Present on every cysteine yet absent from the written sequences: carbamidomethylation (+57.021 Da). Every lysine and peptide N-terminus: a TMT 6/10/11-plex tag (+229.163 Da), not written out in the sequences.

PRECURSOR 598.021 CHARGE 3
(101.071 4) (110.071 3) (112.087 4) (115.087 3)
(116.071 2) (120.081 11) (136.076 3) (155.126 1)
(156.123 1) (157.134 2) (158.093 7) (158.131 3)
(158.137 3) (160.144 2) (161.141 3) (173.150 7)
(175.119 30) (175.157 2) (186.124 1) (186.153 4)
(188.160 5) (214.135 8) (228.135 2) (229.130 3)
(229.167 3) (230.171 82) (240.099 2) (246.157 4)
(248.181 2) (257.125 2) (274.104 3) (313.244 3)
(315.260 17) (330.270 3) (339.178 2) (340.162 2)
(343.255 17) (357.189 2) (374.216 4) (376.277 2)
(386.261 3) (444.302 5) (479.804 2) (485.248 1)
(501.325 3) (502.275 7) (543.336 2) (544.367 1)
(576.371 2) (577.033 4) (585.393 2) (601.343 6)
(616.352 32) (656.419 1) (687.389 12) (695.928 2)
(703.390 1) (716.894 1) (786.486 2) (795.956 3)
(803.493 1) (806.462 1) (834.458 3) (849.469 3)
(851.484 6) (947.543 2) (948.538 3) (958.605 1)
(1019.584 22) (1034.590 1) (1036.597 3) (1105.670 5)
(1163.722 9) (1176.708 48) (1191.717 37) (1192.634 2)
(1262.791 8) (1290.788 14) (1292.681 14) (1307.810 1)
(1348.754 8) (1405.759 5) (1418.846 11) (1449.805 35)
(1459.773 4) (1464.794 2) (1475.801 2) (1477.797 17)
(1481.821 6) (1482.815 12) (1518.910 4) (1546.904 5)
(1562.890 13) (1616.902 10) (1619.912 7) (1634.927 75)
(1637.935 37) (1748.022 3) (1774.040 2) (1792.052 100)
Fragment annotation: 175.119: y1 | 246.157: y2 | 374.216: y3 | 502.275: y4 | 601.343: y5 | 958.605: y6 | 479.804: y6++ | 1105.670: y7 | 1176.708: y8 | 1348.754: y10 | 1449.805: y11 | 343.255: b1 | 444.302: b2 | 501.325: b3 | 616.352: b4 | 687.389: b5 | 834.458: b6 | 1191.717: b7 | 1290.788: b8 | 1418.846: b9 | 1546.904: b10 | 158.093: y1-NH3 | 229.130: y2-NH3 | 357.189: y3-NH3 | 485.248: y4-NH3 | 716.894: y11-NH3++ | 315.260: a1 | 806.462: a6 | 1163.722: a7 | 1262.791: a8 | 1518.910: a10 | 1792.052: precursor | 274.104: internal TGD | 576.371: internal AFK | 585.393: internal KVQ | 101.071: imm Q | 112.087: imm R-NH3 | 120.081: imm F | 230.171: cleaved tag
Ranking: {"ITGDAFKVQQAR": "99%"}
PTMs: only the fixed ones | Explained intensity: 61% | Cleavages seen: 11 of 11 | From protein: Far upstream element-binding protein 3 (FUBP3, Q96I24) | Position in protein: 214-225 | Organism: Homo sapiens | Neutral mass: 1791.041 Da

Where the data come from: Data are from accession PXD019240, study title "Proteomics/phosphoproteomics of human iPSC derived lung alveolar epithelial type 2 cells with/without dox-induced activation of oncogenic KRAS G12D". The biological material was derived from Homo sapiens. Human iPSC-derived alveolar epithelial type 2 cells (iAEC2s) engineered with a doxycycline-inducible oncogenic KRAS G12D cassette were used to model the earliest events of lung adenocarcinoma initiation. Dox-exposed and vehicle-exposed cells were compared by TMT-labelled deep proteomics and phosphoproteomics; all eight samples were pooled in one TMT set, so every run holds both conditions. The sample: strain: iPSC line with NKX2-1 GFP and SFTPC tdTomato reporters; material: iPSC-derived alveolar epithelial type 2 cells; genotype: doxycycline-inducible KRAS G12D in AAVS1; extract: whole proteome; tmt mix: doxycycline vs vehicle. The digesting enzyme was trypsin. Tandem mass spectra were obtained on Q Exactive HF-X. Fragment peaks have been charge-reduced to 1+ wherever their charge could be determined.